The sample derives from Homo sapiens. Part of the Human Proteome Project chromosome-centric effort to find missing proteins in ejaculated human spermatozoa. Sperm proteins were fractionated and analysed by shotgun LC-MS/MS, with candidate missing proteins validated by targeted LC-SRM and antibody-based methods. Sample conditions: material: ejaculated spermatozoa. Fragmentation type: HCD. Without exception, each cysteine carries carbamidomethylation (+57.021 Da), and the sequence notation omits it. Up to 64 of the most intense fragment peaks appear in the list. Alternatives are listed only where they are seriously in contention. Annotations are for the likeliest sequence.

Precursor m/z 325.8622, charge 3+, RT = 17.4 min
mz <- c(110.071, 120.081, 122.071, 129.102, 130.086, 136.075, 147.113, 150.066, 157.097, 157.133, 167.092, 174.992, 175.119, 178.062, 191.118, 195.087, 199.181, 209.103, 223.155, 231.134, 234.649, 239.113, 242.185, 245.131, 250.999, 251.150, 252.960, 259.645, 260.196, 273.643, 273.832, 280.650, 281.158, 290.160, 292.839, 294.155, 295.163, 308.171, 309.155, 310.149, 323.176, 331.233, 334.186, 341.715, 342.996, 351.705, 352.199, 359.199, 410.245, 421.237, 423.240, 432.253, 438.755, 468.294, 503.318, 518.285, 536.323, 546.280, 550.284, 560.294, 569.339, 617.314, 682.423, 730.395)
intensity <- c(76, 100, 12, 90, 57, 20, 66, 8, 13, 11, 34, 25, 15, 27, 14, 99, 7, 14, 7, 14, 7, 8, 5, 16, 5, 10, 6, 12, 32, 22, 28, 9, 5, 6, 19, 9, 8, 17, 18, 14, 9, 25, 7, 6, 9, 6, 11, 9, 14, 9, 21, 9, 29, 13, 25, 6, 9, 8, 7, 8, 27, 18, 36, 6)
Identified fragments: y1 (147.11), y2 (260.20), y3 (331.23), y4 (468.29), y4++ (234.65), y5 (569.34), y6 (682.42), y6++ (341.72), y7++ (410.25), y7+++ (273.83), y8++ (438.76), y8+++ (292.84), b2 (157.10), b3 (294.16), b6++ (323.18), y1-NH3 (130.09), y2-H2O (242.19), a2 (129.10), int. GHL (308.17), int. THA (310.15), int. HLT-H2O (334.19), int. HLT (352.20), imm H (110.07)
Ranked matches:
1. VGHLTHALK, 99%
Mods: none | Theoretical neutral mass: 974.5661 Da | Precursor error: -1.4 ppm | Bond coverage: 8 of 8 | Protein match: Acetyl-CoA acetyltransferase, mitochondrial (ACAT1, P24752) | Location: 395-403 | Species: Homo sapiens | Neutral mass: 974.565 Da | Order not fixed by the main ion series: none